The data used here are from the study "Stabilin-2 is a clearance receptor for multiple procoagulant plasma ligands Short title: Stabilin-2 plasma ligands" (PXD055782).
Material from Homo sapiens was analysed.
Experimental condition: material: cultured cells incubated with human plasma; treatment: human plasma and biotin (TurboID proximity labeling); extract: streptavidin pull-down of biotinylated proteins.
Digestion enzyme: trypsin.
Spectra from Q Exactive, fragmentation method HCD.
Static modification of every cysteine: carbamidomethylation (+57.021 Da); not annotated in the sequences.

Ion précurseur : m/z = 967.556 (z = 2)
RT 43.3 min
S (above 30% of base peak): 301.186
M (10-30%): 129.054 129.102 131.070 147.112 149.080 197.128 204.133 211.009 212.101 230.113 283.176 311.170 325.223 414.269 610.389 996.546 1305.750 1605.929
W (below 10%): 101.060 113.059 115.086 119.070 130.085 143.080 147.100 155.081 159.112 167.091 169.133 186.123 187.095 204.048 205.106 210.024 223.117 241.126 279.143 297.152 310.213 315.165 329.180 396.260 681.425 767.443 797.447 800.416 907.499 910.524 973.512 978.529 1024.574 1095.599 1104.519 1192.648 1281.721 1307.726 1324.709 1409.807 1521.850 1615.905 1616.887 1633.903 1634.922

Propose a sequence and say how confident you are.
AASVPVKGSLGQGTAPVLPGK
Est. probability: 0.99
Other candidates: none in contention

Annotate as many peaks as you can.
| m/z | ion |
|---|---|
| 147.112 | y1 |
| 204.133 | y2 |
| 301.186 | y3 |
| 414.269 | y4 |
| 610.389 | y6 |
| 681.425 | y7 |
| 1024.574 | y11 |
| 1281.721 | y14 |
| 1409.807 | y15 |
| 1605.929 | y17 |
| 143.080 | b2 |
| 230.113 | b3 |
| 329.180 | b4 |
| 797.447 | b9 |
| 910.524 | b10 |
| 1095.599 | b12 |
| 1324.709 | b15 |
| 1633.903 | b18 |
| 129.102 | y1-H2O |
| 130.085 | y1-NH3 |
| 186.123 | y2-H2O |
| 283.176 | y3-H2O |
| 396.260 | y4-H2O |
| 212.101 | b3-H2O |
| 311.170 | b4-H2O |
| 1615.905 | b18-H2O |
| 1616.887 | b18-NH3 |
| 115.086 | a2 |
| 155.081 | int PG |
| 169.133 | int VP-CO |
| 197.128 | int VP |
| 310.213 | int PVL |
| 315.165 | int GSLG |
| 325.223 | int PVK |

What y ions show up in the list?
y1, y2, y3, y4, y6, y7, y11, y14, y15 and y17.